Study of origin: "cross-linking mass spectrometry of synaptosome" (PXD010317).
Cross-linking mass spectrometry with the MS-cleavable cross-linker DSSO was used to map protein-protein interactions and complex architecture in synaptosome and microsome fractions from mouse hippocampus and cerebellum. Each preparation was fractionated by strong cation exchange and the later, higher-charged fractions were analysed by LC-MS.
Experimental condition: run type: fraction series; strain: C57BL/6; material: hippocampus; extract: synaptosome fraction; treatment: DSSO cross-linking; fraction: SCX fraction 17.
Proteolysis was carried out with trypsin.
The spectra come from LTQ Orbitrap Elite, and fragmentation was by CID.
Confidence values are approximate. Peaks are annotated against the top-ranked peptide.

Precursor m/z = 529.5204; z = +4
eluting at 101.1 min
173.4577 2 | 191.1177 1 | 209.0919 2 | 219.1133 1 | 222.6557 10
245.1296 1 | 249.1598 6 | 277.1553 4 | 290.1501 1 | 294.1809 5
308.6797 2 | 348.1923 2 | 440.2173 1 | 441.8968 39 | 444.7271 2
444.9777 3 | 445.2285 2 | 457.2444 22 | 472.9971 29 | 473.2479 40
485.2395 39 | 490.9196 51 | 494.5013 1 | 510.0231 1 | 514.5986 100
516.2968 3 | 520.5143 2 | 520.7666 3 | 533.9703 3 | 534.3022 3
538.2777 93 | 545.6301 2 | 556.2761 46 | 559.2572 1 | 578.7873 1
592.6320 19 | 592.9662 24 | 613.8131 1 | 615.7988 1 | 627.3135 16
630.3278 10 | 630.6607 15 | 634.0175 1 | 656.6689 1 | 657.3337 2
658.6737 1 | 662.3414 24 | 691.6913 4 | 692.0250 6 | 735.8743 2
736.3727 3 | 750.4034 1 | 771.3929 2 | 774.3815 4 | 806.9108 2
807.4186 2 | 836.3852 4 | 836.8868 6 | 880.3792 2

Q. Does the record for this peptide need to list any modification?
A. Reportable modification: yes; deamidation on N14.

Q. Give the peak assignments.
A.
m/z 191.1177: int AF-CO
m/z 209.0919: b2-H2O
m/z 219.1133: int AF
m/z 222.6557: y3²⁺
m/z 245.1296: int FP
m/z 249.1598: int LY-CO
m/z 277.1553: int LY
m/z 290.1501: int AAF
m/z 308.6797: y5²⁺
m/z 348.1923: int LYA
m/z 441.8968: y12³⁺
m/z 444.7271: y16⁴⁺
m/z 444.9777: y16⁴⁺ isotope
m/z 445.2285: y16⁴⁺ 2nd isotope
m/z 472.9971: y17⁴⁺
m/z 473.2479: y17⁴⁺ isotope
m/z 485.2395: b4-H2O
m/z 490.9196: y13³⁺
m/z 514.5986: y14³⁺
m/z 538.2777: y15³⁺
m/z 556.2761: b5-H2O
m/z 592.6320: y16³⁺
m/z 592.9662: y16³⁺ isotope
m/z 613.8131: y11²⁺
m/z 627.3135: b6-H2O
m/z 630.3278: y17³⁺
m/z 630.6607: y17³⁺ isotope
m/z 662.3414: y12²⁺
m/z 735.8743: y13²⁺
m/z 736.3727: y13²⁺ isotope
m/z 771.3929: y14²⁺
m/z 774.3815: b7-H2O
m/z 806.9108: y15²⁺
m/z 807.4186: y15²⁺ isotope
m/z 836.3852: b16²⁺
m/z 836.8868: b16²⁺ isotope

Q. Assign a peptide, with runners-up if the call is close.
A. EPLYAAFPGSHLTN[Deamidated]GDLRR
ID confidence: 0.90